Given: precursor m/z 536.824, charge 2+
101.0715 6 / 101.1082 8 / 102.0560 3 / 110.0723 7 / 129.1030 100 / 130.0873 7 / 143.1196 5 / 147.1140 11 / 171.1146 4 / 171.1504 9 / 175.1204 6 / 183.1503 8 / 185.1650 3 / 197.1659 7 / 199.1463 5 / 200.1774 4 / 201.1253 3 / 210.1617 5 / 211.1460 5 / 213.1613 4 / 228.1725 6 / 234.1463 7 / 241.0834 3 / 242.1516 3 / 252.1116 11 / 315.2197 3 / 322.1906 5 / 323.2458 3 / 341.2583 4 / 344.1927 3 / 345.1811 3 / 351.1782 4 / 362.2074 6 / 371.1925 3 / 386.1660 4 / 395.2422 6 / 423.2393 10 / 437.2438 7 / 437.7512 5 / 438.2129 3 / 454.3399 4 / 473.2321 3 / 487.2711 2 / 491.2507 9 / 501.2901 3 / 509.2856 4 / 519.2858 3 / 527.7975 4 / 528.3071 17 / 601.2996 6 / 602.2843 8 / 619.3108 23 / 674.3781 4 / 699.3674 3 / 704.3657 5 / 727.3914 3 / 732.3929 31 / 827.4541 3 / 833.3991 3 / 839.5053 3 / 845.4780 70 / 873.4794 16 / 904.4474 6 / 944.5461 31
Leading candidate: KVLIQEQSK
Match confidence: firm, 99%
Molecular formula: C47H85N13O15; Source protein: Chaperone protein HtpG (htpG, A0A8S0XBU3); Residues: 290-298; Observed mass: 1071.633 Da; Residues whose order the peaks leave open: none
Interpreted peaks:
101.0715 6 (immonium Q) / 101.1082 8 (a1) / 102.0560 3 (immonium E) / 110.0723 7 (none) / 129.1030 100 (y1-18) / 130.0873 7 (y1-17) / 143.1196 5 (none) / 147.1140 11 (y1) / 171.1146 4 (none) / 171.1504 9 (none) / 175.1204 6 (none) / 183.1503 8 (none) / 185.1650 3 (int(VL-28)) / 197.1659 7 (none) / 199.1463 5 (none) / 200.1774 4 (a2) / 201.1253 3 (none) / 210.1617 5 (b2-18) / 211.1460 5 (b2-17) / 213.1613 4 (int(VL)) / 228.1725 6 (b2) / 234.1463 7 (y2) / 241.0834 3 (none) / 242.1516 3 (none) / 252.1116 11 (none) / 315.2197 3 (none) / 322.1906 5 (none) / 323.2458 3 (b3-18) / 341.2583 4 (b3) / 344.1927 3 (y3-18) / 345.1811 3 (y3-17) / 351.1782 4 (none) / 362.2074 6 (y3) / 371.1925 3 (none) / 386.1660 4 (none) / 395.2422 6 (none) / 423.2393 10 (y7(2+)) / 437.2438 7 (none) / 437.7512 5 (none) / 438.2129 3 (none) / 454.3399 4 (b4) / 473.2321 3 (y4-18) / 487.2711 2 (none) / 491.2507 9 (y4) / 501.2901 3 (none) / 509.2856 4 (none) / 519.2858 3 (none) / 527.7975 4 (none) / 528.3071 17 (parent-17(2+)) / 601.2996 6 (y5-18) / 602.2843 8 (y5-17) / 619.3108 23 (y5) / 674.3781 4 (none) / 699.3674 3 (none) / 704.3657 5 (none) / 727.3914 3 (none) / 732.3929 31 (y6) / 827.4541 3 (none) / 833.3991 3 (none) / 839.5053 3 (b7) / 845.4780 70 (y7) / 873.4794 16 (none) / 904.4474 6 (none) / 944.5461 31 (y8)
Likely co-fragmented peptide: AVAEVSNAGKE (2+, m/z 537.78): 171.1146 = b2, 242.1516 = b3, 371.1925 = b4, 704.3657 = y7, 904.4474 = y9

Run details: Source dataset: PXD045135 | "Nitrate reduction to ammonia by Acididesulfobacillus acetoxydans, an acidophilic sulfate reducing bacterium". The biological material was derived from Acididesulfobacillus acetoxydans. Experimental condition: strain: DSM 29876; material: cells; medium: anoxic basal medium with glycerol and yeast extract; time: mid-exponential phase; treatment: nitrate as electron acceptor (20 mM nitrate). Peptides were generated by digestion with trypsin. Acquisition details: instrument Orbitrap Exploris 480, fragmentation HCD.